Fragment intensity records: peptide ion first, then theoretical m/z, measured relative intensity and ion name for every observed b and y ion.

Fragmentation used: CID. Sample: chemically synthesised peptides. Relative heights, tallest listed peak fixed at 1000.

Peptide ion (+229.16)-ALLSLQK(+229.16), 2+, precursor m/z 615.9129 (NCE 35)
    704.450 (1000) <y4>
    527.375 (800) <b3>
    414.291 (720) <b2>
    817.534 (700) <y5>
    301.207 (480) <b1>
    376.276 (470) <y1>
    504.334 (450) <y2>
    930.619 (450) <y6>
    727.492 (280) <b5>
    855.550 (260) <b6>

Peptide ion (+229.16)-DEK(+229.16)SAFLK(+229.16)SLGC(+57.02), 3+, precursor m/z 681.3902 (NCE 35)
    495.287 (1000) <b5^2+>
    906.528 (903) <y6>
    849.487 (839) <y11^2+>
    568.821 (806) <b6^2+>
    793.444 (645) <y5>
    345.197 (581) <b1>
    459.768 (484) <b4^2+>
    784.965 (484) <y10^2+>
    625.363 (452) <b7^2+>
    803.992 (452) <b8^2+>
    932.561 (419) <b11^2+>
    1053.596 (419) <y7>
    527.302 (387) <y7^2+>
    474.240 (322) <b2>
    416.252 (258) <b3^2+>
    847.508 (161) <b9^2+>
    1124.634 (161) <y8>
    1211.666 (161) <y9>
    904.050 (129) <b10^2+>
    236.070 (97) <y2>
    831.498 (97) <b3>
    918.530 (97) <b4>
    989.567 (97) <b5>
    1136.635 (97) <b6>
    1249.719 (97) <b7>
    436.186 (65) <y4>

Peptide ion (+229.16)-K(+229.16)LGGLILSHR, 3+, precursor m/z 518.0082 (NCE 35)
    620.923 (1000) <b8^2+>
    577.407 (722) <b7^2+>
    689.453 (629) <b9^2+>
    464.323 (556) <b5^2+>
    175.119 (352) <y1>
    520.865 (278) <b6^2+>
    294.218 (222) <b1^2+>
    407.781 (222) <b4^2+>
    625.378 (204) <y5>
    350.760 (185) <b2^2+>
    379.270 (185) <b3^2+>
    399.210 (167) <y3>
    483.298 (130) <y9^2+>
    700.512 (130) <b2>
    587.428 (111) <b1>
    852.505 (111) <y8>
    1240.839 (93) <b8>
    795.484 (74) <y7>
    965.589 (74) <y9>
    312.178 (56) <y2>
    738.462 (56) <y6>
    313.193 (37) <y5^2+>
    927.639 (37) <b5>
    1040.723 (37) <b6>
    1153.807 (37) <b7>
    398.245 (19) <y7^2+>
    757.534 (19) <b3>

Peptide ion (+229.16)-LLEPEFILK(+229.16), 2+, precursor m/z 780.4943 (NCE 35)
    975.608 (1000) <y6>
    585.381 (670) <b3>
    1217.734 (240) <y8>
    456.338 (220) <b2>
    749.512 (200) <y4>
    1104.650 (200) <y7>
    343.254 (170) <b1>
    489.360 (150) <y2>
    376.276 (140) <y1>
    1184.713 (120) <b8>
    811.476 (110) <b5>
    1071.629 (110) <b7>
    958.545 (90) <b6>
    602.444 (60) <y3>
    878.555 (30) <y5>
    375.260 (20) <y4^2+>
    488.307 (20) <y6^2+>
    682.434 (20) <b4>

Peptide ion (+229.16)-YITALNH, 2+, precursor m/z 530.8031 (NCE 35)
    905.529 (1000) <b6>
    791.486 (570) <b5>
    678.402 (300) <b4>
    270.120 (170) <y2>
    156.077 (130) <y1>
    506.318 (80) <b2>
    607.365 (70) <b3>
    383.204 (50) <y3>
    393.234 (30) <b1>
    454.241 (30) <y4>
    555.289 (30) <y5>
    668.373 (20) <y6>

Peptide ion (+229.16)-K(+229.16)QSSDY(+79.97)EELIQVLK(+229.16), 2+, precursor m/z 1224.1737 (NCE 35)
    1004.578 (1000) <b5>
    1443.770 (660) <y9>
    716.487 (570) <y4>
    1731.861 (450) <b10>
    489.360 (410) <y2>
    1732.861 (400) <y12>
    587.428 (370) <b1>
    715.487 (360) <b2>
    588.428 (330) <y3>
    942.655 (300) <y6>
    1071.698 (270) <y7>
    376.276 (260) <y1>
    829.571 (250) <y5>
    1200.740 (240) <y8>
    1958.988 (240) <b12>
    979.997 (230) <b12^2+>
    930.963 (220) <y13^2+>
    1618.777 (220) <b9>
    866.934 (210) <y12^2+>
    809.892 (200) <b9^2+>
    930.463 (200) <b11^2+>
    1505.693 (200) <b8>
    1860.919 (190) <y13>
    1859.919 (170) <b11>
    1645.829 (150) <y11>
    802.519 (140) <b3>
    1376.650 (140) <b7>
    753.350 (100) <b8^2+>
    889.551 (80) <b4>
    1036.540 (80) <b13^2+>
    1558.797 (70) <y10>
    1247.607 (50) <b6>
    688.829 (30) <b7^2+>
    600.874 (10) <y8^2+>

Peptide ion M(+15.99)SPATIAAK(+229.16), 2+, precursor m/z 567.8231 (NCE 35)
    518.350 (1000) <y3>
    450.789 (857) <y7^2+>
    447.313 (517) <y2>
    376.276 (352) <y1>
    631.434 (275) <y4>
    617.296 (231) <b6>
    732.482 (165) <y5>
    900.572 (165) <y7>
    504.212 (154) <b5>
    688.333 (154) <b7>
    759.371 (110) <b8>
    403.165 (77) <b4>
    235.075 (55) <b2>
    494.305 (55) <y8^2+>
    803.519 (44) <y6>
    332.127 (33) <b3>
    366.744 (22) <y5^2+>
    402.263 (22) <y6^2+>

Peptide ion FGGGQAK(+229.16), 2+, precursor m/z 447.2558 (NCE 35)
    376.276 (1000) <y1>
    746.436 (240) <y6>
    575.371 (210) <y3>
    373.722 (160) <y6^2+>
    518.236 (160) <b6>
    319.140 (150) <b4>
    345.211 (110) <y5^2+>
    632.393 (110) <y4>
    262.119 (100) <b3>
    689.414 (90) <y5>
    205.097 (80) <b2>
    316.700 (30) <y4^2+>